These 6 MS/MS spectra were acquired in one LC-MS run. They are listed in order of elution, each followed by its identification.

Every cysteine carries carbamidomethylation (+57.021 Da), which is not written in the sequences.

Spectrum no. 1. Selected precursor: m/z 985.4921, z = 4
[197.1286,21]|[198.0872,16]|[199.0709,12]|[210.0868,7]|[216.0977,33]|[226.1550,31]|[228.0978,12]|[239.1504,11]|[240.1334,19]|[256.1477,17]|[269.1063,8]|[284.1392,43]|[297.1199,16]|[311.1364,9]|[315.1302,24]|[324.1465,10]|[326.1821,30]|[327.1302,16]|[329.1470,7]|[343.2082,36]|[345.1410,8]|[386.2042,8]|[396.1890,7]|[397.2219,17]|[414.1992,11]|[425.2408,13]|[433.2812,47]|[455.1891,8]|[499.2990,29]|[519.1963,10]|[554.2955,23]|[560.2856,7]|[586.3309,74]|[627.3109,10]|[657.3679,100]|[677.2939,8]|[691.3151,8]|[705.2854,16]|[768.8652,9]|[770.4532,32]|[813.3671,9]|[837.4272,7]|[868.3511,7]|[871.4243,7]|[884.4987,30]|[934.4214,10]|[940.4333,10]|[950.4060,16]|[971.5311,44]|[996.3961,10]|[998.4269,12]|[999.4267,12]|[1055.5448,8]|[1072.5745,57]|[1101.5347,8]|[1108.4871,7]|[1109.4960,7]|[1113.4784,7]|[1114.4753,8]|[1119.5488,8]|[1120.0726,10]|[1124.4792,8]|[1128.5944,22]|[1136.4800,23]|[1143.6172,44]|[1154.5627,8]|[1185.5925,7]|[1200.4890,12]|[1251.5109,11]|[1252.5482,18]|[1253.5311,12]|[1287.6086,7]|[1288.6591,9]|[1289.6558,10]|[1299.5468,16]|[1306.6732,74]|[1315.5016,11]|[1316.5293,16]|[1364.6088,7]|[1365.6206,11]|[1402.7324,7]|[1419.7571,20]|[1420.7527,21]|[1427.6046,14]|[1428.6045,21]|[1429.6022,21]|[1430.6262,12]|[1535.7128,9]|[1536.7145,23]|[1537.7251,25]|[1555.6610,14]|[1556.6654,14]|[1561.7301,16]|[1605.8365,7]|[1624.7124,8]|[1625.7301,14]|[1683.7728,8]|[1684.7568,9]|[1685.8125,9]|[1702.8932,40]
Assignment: ASSSVSYMHWYQQKPGSSPKPWIYATSNLASGVPAR
Estimated confidence: 0.99
Ions assigned: 197.13 [int(VP)]; 226.16 [int(KP)]; 228.10 [b3-H2O]; 269.11 [int(MH)]; 284.14 [int(PW)]; 315.13 [b4-H2O]; 324.15 [int(HW)]; 326.18 [y3-NH3]; 329.15 [int(PGSS)]; 343.21 [y3]; 386.20 [int(SNLA)]; 397.22 [int(PWI)]; 414.20 [b5-H2O]; 455.19 [int(MHW)]; 499.30 [y5]; 554.30 [int(PGSSPK)]; 560.29 [int(PWIY)]; 586.33 [y6]; 657.37 [y7]; 770.45 [y8]; 884.50 [y9]; 950.41 [b9]; 971.53 [y10]; 1055.54 [y11-NH3]; 1072.57 [y11]; 1108.49 [a10]; 1109.50 [a10 iso1]; 1120.07 [y22-NH3++]; 1128.59 [y22++]; 1136.48 [b10]; 1143.62 [y12]; 1288.66 [y13-H2O]; 1289.66 [y13-NH3]; 1299.55 [b11]; 1306.67 [y13]; 1402.73 [y14-NH3]; 1419.76 [y14]; 1420.75 [y14 iso1]; 1427.60 [b12]; 1555.66 [b13]; 1556.67 [b13 iso1]; 1605.84 [y15]; 1683.77 [b14]; 1702.89 [y16]
Probably co-isolated: NTEPVLDSDGSYFM(+15.99)YSK, 2+, precursor 984.93. Ions: 216.10 [b2]; 345.14 [b3]; 691.32 [y5]; 998.43 [y8]; 1200.49 [y10]; 1428.60 [y12]; 1624.71 [y14]

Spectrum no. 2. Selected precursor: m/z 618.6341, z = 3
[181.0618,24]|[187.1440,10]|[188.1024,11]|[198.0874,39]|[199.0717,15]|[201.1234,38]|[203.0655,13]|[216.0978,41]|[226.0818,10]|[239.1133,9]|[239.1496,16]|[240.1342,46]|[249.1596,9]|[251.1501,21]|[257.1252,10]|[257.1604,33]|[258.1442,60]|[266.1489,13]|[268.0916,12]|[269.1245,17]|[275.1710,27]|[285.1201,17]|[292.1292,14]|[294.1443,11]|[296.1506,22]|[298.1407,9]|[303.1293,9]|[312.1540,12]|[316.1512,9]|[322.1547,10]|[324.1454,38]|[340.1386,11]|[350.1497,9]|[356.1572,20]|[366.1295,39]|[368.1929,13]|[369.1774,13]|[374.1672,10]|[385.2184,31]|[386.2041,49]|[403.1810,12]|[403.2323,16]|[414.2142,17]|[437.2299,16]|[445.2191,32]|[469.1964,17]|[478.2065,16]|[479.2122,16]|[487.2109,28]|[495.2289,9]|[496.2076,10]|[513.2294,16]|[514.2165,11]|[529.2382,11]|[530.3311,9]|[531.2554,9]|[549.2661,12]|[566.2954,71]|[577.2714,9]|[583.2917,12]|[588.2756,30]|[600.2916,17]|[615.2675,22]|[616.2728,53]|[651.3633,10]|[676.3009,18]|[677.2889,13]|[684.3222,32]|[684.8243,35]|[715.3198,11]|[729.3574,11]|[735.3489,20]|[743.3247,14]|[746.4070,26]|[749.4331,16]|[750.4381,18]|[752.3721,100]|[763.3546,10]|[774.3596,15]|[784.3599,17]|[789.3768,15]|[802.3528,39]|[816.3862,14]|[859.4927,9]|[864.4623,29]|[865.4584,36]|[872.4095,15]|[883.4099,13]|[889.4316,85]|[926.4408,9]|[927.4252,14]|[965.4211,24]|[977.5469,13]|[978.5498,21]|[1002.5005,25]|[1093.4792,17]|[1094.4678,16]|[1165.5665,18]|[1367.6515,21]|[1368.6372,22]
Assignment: ASQSISDYLHWYQQK
Estimated confidence: 0.99
Ions assigned: 257.16 [y2-H2O]; 258.14 [y2-NH3]; 269.12 [b3-H2O]; 275.17 [y2]; 285.12 [int(SQS-H2O)]; 298.14 [int(ISD-H2O)]; 303.13 [int(SQS)]; 316.15 [int(ISD)]; 356.16 [b4-H2O]; 366.13 [int(SDY)]; 374.17 [b4]; 385.22 [y3-H2O]; 386.20 [y3-NH3]; 403.18 [int(SISD)]; 403.23 [y3]; 414.21 [int(YLH)]; 437.23 [int(LHW)]; 445.22 [y6++]; 478.21 [int(WYQ)]; 479.21 [int(ISDY)]; 487.21 [int(HWY)]; 529.24 [int(DYLH)]; 549.27 [y4-NH3]; 566.30 [y4]; 583.29 [y8++]; 600.29 [int(YLHW)]; 615.27 [int(HWYQ)]; 684.32 [y10++]; 684.82 [y10++ iso1]; 735.35 [y5-NH3]; 752.37 [y5]; 872.41 [y6-NH3]; 883.41 [y14-NH3++]; 889.43 [y6]

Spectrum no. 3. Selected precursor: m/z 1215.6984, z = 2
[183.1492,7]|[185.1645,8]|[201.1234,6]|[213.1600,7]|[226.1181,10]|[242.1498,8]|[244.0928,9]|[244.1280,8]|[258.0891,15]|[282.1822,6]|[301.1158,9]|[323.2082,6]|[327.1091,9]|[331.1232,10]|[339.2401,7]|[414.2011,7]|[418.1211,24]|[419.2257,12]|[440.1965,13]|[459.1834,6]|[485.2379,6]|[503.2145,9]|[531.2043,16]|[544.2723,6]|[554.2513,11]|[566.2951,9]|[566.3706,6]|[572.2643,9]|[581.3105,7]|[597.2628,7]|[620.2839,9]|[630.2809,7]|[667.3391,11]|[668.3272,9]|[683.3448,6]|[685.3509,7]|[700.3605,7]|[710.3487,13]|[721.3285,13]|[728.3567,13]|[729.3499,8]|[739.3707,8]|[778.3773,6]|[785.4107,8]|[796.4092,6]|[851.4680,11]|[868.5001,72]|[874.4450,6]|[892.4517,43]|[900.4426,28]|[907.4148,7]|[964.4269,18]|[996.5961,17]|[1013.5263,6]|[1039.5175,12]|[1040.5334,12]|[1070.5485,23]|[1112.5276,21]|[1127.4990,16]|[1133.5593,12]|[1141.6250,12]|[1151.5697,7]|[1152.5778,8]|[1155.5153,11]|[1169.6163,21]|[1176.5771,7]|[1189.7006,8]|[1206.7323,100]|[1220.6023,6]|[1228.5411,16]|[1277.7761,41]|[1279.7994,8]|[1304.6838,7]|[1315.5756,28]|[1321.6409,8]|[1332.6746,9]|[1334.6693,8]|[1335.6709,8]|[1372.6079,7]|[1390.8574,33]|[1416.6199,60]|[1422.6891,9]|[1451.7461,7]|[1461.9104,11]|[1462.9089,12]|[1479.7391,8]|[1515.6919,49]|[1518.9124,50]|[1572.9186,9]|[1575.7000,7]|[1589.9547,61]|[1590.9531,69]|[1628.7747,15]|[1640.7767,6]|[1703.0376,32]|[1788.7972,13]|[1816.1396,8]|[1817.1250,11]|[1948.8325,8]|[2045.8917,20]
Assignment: GVSAGDQLIAGALAPIKPGNALQLR
Estimated confidence: 0.90
Ions assigned: 226.12 [b3-H2O]; 242.15 [int(IAG)]; 244.09 [int(AGD)]; 244.13 [b3]; 282.18 [int(LAP)]; 301.12 [int(GDQ)]; 331.12 [int(SAGD)]; 339.24 [int(PIK)]; 414.20 [int(GDQL)]; 597.26 [b7-H2O]; 700.36 [a8]; 710.35 [b8-H2O]; 728.36 [b8]; 851.47 [y8-NH3]; 868.50 [y8]; 996.60 [y9]; 1040.53 [b12]; 1189.70 [y11-NH3]; 1206.73 [y11]; 1277.78 [y12]; 1304.68 [b15-NH3]; 1390.86 [y13]; 1461.91 [y14]; 1462.91 [y14 iso1]; 1518.91 [y15]; 1572.92 [y16-NH3]; 1589.95 [y16]; 1590.95 [y16 iso1]; 1703.04 [y17]; 1816.14 [y18]
Probably co-isolated: LVSSPCCIVTSTYGWTANMER, 2+, precursor 1216.55. Ions: 213.16 [b2]; 620.28 [y5]; 721.33 [y6]; 907.41 [y7]; 964.43 [y8]; 1127.50 [y9]; 1228.54 [y10]; 1315.58 [y11]; 1416.62 [y12]; 1515.69 [y13]; 1628.77 [y14]; 1788.80 [y15]; 1948.83 [y16]; 2045.89 [y17]

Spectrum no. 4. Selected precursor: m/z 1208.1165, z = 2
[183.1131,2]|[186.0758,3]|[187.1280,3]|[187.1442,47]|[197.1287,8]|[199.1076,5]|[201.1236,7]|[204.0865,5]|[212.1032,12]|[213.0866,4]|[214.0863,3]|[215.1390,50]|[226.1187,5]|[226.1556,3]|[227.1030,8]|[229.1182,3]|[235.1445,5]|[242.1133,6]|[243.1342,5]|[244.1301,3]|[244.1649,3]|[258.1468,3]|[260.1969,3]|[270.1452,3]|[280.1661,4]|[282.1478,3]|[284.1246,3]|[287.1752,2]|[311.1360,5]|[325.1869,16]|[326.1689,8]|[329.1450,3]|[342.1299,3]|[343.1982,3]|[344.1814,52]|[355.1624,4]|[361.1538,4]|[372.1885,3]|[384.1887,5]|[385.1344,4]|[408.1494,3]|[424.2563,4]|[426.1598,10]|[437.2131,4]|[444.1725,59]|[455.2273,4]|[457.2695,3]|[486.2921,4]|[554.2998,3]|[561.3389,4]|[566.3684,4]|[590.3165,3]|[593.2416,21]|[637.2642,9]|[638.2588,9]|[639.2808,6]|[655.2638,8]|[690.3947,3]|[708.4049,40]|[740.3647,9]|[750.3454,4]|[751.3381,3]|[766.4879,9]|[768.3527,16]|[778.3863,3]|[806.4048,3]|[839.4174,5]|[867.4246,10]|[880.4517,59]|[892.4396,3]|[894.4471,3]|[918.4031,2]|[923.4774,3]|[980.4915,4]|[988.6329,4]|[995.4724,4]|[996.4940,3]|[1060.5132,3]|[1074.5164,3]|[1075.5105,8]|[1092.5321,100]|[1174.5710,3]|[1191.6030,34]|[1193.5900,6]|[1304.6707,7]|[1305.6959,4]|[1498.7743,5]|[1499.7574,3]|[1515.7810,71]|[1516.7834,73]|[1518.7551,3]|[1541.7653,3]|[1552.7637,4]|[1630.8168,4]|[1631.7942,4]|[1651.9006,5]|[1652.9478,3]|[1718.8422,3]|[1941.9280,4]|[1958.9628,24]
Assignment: TLEIPGSSDPNIVPDGDFSSLVR
Estimated confidence: 0.90
Ions assigned: 183.11 [int(SL-H2O)]; 187.14 [a2]; 197.13 [b2-H2O]; 201.12 [int(SL)]; 212.10 [int(PN)]; 213.09 [int(DP)]; 215.14 [b2]; 242.11 [int(PGS)]; 243.13 [int(LE)]; 325.19 [int(PNI)]; 326.17 [b3-H2O]; 329.15 [int(PGSS)]; 344.18 [b3]; 385.13 [int(PDGD)]; 424.26 [int(PNIV)]; 444.17 [int(PGSSD)]; 457.27 [b4]; 561.34 [y5]; 690.39 [y6-H2O]; 708.40 [y6]; 806.40 [y7-NH3]; 880.45 [y8]; 995.47 [y9]; 1074.52 [y10-H2O]; 1075.51 [y10-NH3]; 1092.53 [y10]; 1174.57 [y11-NH3]; 1191.60 [y11]; 1304.67 [y12]; 1498.77 [y14-NH3]; 1515.78 [y14]; 1516.78 [y14 iso1]; 1518.76 [b15-NH3]; 1630.82 [y15]; 1941.93 [b19]; 1958.96 [y19]

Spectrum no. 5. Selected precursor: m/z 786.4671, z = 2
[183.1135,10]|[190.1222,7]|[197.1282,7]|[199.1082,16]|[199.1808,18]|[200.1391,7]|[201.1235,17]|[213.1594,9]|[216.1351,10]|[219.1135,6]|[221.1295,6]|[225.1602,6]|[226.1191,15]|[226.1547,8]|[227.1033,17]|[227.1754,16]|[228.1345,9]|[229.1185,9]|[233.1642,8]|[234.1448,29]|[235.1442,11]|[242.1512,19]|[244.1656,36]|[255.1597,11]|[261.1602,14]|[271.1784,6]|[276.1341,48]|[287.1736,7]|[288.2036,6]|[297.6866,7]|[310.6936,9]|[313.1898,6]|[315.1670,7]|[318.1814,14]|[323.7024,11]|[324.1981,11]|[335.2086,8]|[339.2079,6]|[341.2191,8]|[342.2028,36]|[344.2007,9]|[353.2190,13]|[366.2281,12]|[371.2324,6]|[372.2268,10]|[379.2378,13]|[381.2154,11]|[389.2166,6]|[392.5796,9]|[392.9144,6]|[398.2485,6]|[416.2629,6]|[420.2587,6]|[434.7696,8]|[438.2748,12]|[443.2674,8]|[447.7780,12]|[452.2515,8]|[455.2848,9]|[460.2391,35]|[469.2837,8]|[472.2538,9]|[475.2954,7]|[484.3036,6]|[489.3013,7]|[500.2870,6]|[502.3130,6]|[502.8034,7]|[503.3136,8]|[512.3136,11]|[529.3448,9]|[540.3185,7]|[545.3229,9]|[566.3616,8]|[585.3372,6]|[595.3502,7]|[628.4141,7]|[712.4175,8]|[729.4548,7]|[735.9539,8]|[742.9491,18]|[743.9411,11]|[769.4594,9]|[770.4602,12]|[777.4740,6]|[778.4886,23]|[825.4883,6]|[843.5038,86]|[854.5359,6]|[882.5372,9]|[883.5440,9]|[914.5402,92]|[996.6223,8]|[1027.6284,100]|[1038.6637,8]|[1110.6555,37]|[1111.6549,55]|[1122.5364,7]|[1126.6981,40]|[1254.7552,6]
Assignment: GLFQVLAGGTVLQLR
Estimated confidence: 0.99
Ions assigned: 242.15 [int(LAG)]; 271.18 [y2-NH3]; 288.20 [y2]; 315.17 [int(GGTV)]; 318.18 [b3]; 341.22 [int(QVL)]; 389.22 [int(LFQ)]; 398.25 [y3-H2O]; 416.26 [y3]; 512.31 [y4-NH3]; 529.34 [y4]; 628.41 [y5]; 729.45 [y6]; 769.46 [y7-NH3]; 825.49 [y8-H2O]; 843.50 [y8]; 914.54 [y9]; 1027.63 [y10]; 1126.70 [y11]; 1254.76 [y12]

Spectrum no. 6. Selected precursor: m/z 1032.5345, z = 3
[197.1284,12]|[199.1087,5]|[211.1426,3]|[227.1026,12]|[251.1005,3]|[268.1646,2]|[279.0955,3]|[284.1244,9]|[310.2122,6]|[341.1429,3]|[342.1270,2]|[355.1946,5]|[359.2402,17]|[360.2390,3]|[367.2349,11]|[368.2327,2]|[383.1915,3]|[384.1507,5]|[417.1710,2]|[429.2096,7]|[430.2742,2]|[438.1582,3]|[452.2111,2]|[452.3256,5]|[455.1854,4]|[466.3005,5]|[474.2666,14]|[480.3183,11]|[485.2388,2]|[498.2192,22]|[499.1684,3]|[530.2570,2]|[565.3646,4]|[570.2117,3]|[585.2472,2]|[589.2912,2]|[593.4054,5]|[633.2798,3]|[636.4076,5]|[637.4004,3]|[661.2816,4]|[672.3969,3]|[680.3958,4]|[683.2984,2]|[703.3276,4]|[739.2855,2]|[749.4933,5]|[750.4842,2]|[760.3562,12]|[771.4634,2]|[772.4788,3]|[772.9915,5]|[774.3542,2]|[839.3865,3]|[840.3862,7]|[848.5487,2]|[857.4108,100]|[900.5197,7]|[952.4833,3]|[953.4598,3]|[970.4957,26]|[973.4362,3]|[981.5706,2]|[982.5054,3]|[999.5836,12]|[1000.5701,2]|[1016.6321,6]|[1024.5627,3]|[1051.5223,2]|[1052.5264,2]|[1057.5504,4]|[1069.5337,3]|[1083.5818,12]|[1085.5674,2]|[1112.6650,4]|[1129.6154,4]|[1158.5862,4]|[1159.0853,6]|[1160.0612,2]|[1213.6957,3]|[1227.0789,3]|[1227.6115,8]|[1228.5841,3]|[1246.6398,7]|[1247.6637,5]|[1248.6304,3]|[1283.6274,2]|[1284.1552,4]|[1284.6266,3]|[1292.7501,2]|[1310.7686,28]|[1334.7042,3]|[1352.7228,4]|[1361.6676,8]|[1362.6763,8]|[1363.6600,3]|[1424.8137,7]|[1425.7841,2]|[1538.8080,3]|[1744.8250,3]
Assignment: LGIPVIGVVDTNSSPEGVDYIIPGNDDAIR
Estimated confidence: 0.99
Ions assigned: 197.13 [int(PV)]; 199.11 [int(PE-CO)]; 211.14 [int(IP)]; 227.10 [int(PE)]; 251.10 [int(DY-CO)]; 268.16 [int(GIP)]; 279.10 [int(DY)]; 284.12 [int(PEG)]; 310.21 [int(IPV)]; 359.24 [y3]; 367.23 [int(GIPV)]; 383.19 [int(PEGV)]; 384.15 [int(PGND)]; 429.21 [y8++]; 452.33 [a5]; 466.30 [int(PVIGV)]; 474.27 [y4]; 480.32 [b5]; 498.22 [int(PEGVD)]; 570.21 [int(PGNDDA)]; 589.29 [y5]; 593.41 [b6]; 661.28 [int(PEGVDY)]; 703.33 [y6]; 749.49 [b8]; 760.36 [y7]; 840.39 [y8-NH3]; 848.55 [b9]; 857.41 [y8]; 952.48 [y9-H2O]; 953.46 [y9-NH3]; 970.50 [y9]; 1083.58 [y10]; 1246.64 [y11]; 1361.67 [y12]; 1362.68 [y12 iso1]

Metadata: Proteins were cut into peptides with trypsin. The fragmentation method was HCD, and the measurements were made on Q Exactive.